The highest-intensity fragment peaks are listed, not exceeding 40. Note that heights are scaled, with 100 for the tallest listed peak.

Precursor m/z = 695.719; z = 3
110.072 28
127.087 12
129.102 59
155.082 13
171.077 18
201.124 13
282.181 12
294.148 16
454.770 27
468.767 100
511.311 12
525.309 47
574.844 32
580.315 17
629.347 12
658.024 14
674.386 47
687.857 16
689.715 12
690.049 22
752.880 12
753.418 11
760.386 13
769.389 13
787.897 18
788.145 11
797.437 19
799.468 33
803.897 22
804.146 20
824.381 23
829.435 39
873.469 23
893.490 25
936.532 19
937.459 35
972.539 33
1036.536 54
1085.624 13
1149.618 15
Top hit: LSVKAQTAHIVLEDGTKM[Oxidation]K
Assignment confidence: 99%
Modifications: oxidation on M18; Calculated monoisotopic mass: 2084.1300 Da; Bonds covered: 11 of 18; Source protein: Carbamoyl-phosphate synthase [ammonia], mitochondrial (CPS1, P31327); Location: 39-57; Organism: Homo sapiens; Stretches of unproven order: A5-A8, E13-D14, G15-K17, M18-K19
Annotation:
110.072 28 imm H
127.087 12 unknown
129.102 59 y1-H2O
155.082 13 unknown
171.077 18 unknown
201.124 13 b2
282.181 12 b3-H2O
294.148 16 y2
454.770 27 unknown
468.767 100 b9²⁺
511.311 12 unknown
525.309 47 b10²⁺
574.844 32 b11²⁺
580.315 17 y5
629.347 12 unknown
658.024 14 y18³⁺
674.386 47 p-CH4SO³⁺
687.857 16 unknown
689.715 12 p-H2O³⁺
690.049 22 p-NH3³⁺
752.880 12 unknown
753.418 11 b14²⁺
760.386 13 y7-CH4SO
769.389 13 unknown
787.897 18 unknown
788.145 11 unknown
797.437 19 y15-CH4SO²⁺
799.468 33 b8
803.897 22 unknown
804.146 20 unknown
824.381 23 y7
829.435 39 y15²⁺
873.469 23 y8-CH4SO
893.490 25 y16²⁺
936.532 19 b9
937.459 35 y8
972.539 33 y9-CH4SO
1036.536 54 y9
1085.624 13 y10-CH4SO
1149.618 15 y10

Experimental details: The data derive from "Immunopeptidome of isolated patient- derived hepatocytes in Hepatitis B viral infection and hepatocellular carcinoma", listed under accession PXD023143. This sample is of Homo sapiens origin. Note that the peptides were measured with no protease digestion. These are HCD spectra acquired on Orbitrap Fusion Lumos.